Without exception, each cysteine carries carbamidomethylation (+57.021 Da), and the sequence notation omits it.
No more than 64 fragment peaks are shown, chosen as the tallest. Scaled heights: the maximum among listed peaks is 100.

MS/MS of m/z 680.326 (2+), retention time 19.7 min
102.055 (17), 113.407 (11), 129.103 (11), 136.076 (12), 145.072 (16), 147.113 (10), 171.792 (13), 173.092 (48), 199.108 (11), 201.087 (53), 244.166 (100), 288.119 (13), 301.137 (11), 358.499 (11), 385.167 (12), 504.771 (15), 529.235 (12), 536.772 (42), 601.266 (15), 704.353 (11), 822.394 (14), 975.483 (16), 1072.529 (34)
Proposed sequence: AESPEM[+15.9949]EVNLPK (0.90)
Modified residues: oxidation on M6
Molecular formula: C57H94N14O22S
Explained intensity: 73%
Bonds covered: 5 of 11
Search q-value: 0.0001
Protein: AHNAK nucleoprotein (Ahnak, E9Q616)
Protein positions: 891-902
Species: Mus musculus
Order not fixed by the main ion series: A1-E2, E5-L10
Peak labels:
244.166,y2
201.087,b2
173.092,a2
536.772,y9^2+
1072.529,y9
102.055,imm. E
975.483,y8
504.771,y9-CH4SO^2+
288.119,b3
385.167,b4
129.103,y1-H2O
147.113,y1

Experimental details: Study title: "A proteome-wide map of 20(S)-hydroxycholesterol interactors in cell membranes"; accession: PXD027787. Species sampled: Mus musculus. Conditions of this sample: strain: NIH3T3; material: cell lysate; extract: biotinylated 20(S)-hydroxycholesterol probe pulldown. The digest was prepared with trypsin. Note that fragmentation was by HCD.